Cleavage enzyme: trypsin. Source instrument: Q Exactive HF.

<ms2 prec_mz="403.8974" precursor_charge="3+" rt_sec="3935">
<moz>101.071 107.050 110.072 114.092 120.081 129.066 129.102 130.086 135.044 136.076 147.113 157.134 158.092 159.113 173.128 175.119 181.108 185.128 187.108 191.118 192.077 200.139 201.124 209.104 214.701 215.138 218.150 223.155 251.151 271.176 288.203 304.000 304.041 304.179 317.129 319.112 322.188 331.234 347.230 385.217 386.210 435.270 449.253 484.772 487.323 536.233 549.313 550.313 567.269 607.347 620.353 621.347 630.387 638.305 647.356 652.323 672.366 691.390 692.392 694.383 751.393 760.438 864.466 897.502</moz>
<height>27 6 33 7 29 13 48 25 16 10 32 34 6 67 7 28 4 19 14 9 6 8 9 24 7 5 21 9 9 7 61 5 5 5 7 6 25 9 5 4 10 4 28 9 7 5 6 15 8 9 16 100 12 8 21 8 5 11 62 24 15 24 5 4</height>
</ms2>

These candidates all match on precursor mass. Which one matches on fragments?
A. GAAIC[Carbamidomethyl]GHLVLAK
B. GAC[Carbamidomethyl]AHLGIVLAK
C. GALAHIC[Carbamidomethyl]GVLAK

Answer C: GALAHIC[Carbamidomethyl]GVLAK.

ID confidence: 99%
Assignments:
147.11  y1
218.15  y2
331.23  y3
487.32  y5
647.36  y6
760.44  y7
897.50  y8
449.25  y8++
484.77  y9++
129.07  b2
129.10  y1-H2O
130.09  y1-NH3
200.14  y2-H2O
201.12  y2-NH3
101.07  a2
317.13  internal-C[Carbamidomethyl]GV
322.19  internal-LAH
435.27  internal-LAHI
110.07  immonium H